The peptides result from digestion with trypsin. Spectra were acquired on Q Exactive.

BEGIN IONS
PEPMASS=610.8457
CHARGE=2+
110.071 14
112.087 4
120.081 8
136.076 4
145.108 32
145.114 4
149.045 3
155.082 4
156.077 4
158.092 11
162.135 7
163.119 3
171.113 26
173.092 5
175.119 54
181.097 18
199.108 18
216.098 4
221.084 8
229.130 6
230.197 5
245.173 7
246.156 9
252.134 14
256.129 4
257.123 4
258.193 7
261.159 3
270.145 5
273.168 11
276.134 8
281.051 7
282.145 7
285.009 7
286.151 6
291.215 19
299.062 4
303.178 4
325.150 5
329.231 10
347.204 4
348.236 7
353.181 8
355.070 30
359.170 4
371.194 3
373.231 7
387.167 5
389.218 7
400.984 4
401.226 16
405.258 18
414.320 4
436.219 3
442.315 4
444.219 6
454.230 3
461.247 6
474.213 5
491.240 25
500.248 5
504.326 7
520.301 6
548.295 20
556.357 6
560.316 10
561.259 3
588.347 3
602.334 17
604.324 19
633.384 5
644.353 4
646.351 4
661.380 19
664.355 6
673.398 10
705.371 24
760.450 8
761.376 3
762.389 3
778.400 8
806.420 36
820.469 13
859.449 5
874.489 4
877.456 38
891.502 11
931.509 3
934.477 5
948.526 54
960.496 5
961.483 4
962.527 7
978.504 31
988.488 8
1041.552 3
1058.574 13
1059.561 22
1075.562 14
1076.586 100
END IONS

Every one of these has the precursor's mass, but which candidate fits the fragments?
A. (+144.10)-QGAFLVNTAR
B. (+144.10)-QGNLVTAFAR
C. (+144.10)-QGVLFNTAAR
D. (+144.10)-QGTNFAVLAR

A fits best.

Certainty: near certain, 99%
Marked peaks: 175.119 is y(1)+, 948.526 is y(9)+, 145.108 is tag ion, 548.295 is b(4)+, 661.380 is b(5)+, 602.334 is parent-NH3++, 401.226 is b(3)+, 820.469 is y(7)+, 273.168 is b(1)+, 158.092 is y(1)-NH3+, 891.502 is y(8)+, 673.398 is y(6)+, 560.316 is y(5)+, 246.156 is y(2)+, 120.081 is imm. F, 276.134 is int GAF, 760.450 is b(6)+, 245.173 is a(1)+, 373.231 is a(3)+, 389.218 is int GAFL, 520.301 is a(4)+, 461.247 is y(4)+, 444.219 is y(4)-NH3+, 229.130 is y(2)-NH3+, 633.384 is a(5)+, 644.353 is b(5)-NH3+, 347.204 is y(3)+, 112.087 is imm. R-NH3, 874.489 is b(7)+